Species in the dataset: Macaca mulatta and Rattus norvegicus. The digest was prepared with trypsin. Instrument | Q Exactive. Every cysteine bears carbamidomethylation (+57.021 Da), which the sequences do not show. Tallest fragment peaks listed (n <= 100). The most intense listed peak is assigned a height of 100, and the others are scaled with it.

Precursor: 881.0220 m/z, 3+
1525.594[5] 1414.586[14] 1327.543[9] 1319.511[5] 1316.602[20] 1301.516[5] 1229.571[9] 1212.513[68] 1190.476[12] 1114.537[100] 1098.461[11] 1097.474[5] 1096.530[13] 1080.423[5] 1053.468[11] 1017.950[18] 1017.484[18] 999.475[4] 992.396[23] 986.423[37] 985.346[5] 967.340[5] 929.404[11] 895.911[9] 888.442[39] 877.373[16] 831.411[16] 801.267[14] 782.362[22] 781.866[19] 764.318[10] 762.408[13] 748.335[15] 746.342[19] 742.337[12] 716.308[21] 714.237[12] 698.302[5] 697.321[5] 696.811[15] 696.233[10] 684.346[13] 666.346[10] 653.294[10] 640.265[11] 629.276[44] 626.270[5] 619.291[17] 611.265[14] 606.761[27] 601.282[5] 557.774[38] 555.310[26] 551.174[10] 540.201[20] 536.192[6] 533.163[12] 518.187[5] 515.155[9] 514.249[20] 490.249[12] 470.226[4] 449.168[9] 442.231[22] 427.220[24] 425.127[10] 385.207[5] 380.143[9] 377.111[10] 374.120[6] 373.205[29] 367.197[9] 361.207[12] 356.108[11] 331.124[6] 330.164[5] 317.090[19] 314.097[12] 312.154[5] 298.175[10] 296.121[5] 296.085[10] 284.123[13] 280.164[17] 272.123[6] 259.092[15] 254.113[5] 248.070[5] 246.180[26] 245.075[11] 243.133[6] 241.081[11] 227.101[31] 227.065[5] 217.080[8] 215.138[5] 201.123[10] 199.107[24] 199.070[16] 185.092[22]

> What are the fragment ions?
373.205	y3 +PEK
540.201	y4 +S(ph)
653.294	y5 +I
929.404	y7 +FE
986.423	y8 +G
1212.513	y10 +PE
606.761	y10++
1327.543	y11 +D
1414.586	y12 +S
551.174	b5
714.237	b6 +Y
801.267	b7 +S
985.346	b9 +PS
1098.461	b10 +I
442.231	y4-H3PO4
555.310	y5-H3PO4
684.346	y6-H3PO4
764.318	y6-H2O
831.411	y7-H3PO4
888.442	y8-H3PO4
1017.484	y9-H3PO4
1097.474	y9-H2O
1114.537	y10-H3PO4
557.774	y10-H3PO4++
1229.571	y11-H3PO4
1316.602	y12-H3PO4
1525.594	y13-H2O
317.090	b3-H2O
533.163	b5-H2O
696.233	b6-H2O
967.340	b9-H2O
1080.423	b10-H2O
185.092	int SP
199.070	int SE-H2O
199.107	int PE-CO
201.123	int SI
215.138	int IE-CO
217.080	int SE
227.101	int PE
243.133	int IE
248.070	int SC
254.113	int SPS-H2O
272.123	int SPS
280.164	int PSI-H2O
284.123	int PEG
298.175	int PSI
312.154	int SIE-H2O
330.164	int SIE
377.111	int CSE
380.143	int SEY
385.207	int SPSI
427.220	int PSIE
514.249	int PSIES
629.276	int PSIESD

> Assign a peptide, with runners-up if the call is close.
SSCSEYSPSIESDPEGFEIS(ph)PEK
Estimated confidence: 0.99
Also possible: none in contention

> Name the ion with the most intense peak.
m/z 1114.537, ion y10-H3PO4, the last 10 residues (PEGFEISPEK), charge 1+ after loss of phosphoric acid.